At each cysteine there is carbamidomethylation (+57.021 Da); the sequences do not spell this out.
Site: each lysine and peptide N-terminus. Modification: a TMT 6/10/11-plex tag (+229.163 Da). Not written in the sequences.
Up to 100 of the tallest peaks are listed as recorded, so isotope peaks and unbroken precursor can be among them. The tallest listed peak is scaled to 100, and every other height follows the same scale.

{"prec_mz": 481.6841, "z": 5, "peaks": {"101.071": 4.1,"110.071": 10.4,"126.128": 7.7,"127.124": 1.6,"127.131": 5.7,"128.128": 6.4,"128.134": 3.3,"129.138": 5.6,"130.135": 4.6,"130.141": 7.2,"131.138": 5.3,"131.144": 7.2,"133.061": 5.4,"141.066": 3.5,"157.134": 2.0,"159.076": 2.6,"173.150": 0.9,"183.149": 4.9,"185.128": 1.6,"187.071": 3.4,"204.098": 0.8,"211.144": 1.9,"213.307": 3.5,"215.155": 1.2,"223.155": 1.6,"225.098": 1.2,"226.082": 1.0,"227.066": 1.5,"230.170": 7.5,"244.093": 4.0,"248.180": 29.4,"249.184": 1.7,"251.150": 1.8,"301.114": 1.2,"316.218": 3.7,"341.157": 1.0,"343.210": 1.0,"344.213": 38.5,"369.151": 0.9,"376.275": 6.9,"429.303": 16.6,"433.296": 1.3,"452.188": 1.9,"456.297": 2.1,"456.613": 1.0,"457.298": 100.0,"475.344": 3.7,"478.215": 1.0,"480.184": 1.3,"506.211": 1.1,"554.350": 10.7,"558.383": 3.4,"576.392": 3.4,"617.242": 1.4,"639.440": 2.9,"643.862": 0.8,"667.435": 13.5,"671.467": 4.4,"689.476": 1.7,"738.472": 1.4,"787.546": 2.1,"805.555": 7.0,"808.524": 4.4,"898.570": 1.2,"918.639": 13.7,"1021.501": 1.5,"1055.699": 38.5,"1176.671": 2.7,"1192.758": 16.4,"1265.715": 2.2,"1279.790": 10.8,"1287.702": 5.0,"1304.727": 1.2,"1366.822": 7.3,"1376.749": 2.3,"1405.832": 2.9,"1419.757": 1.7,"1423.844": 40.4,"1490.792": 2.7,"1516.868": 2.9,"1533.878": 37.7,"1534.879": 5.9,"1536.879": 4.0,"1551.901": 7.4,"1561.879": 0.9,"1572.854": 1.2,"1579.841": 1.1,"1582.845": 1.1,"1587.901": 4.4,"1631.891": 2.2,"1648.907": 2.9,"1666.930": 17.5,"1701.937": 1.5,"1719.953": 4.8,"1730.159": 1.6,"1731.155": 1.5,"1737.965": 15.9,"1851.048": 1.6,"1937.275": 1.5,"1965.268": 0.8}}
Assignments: [(1551.901, "y11"), (1737.965, "y13 +GE"), (1851.048, "y14 +L"), (344.213, "b1 +N"), (457.298, "b2 +I"), (554.350, "b3 +P"), (667.435, "b4 +L"), (1533.878, "y11-H2O"), (1719.953, "y13-H2O"), (1192.758, "b7-H2O"), (1423.844, "b9-NH3"), (316.218, "a1"), (429.303, "a2"), (639.440, "a4"), (159.076, "internal GE-CO"), (183.149, "internal IP-CO"), (187.071, "internal GE"), (211.144, "internal IP"), (230.170, "tag ion"), (126.128, "reporter"), (127.124, "reporter"), (127.131, "reporter"), (128.128, "reporter"), (128.134, "reporter"), (129.138, "reporter"), (130.135, "reporter"), (130.141, "reporter"), (131.138, "reporter"), (131.144, "reporter"), (1534.879, "y11-H2O+i")]
Sequences that fit:
#1 NIPLGEKVMLDIVAMFR - 0.90
Chemical formula: C104[13C]8H188N24[15N]2O27S2
Share of listed intensity explained: 59%
Cleavages seen: 5 of 16
Source protein: Protein S100-A7-like 2 (S100A7L2, Q5SY68)
Protein's organism: Homo sapiens

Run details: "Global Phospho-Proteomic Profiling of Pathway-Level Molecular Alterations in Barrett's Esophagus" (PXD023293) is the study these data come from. This one is from Homo sapiens. The proteins had been digested by trypsin. What were the spectra measured on? Q Exactive HF-X. Fragment peaks have been charge-reduced to 1+ wherever their charge could be determined.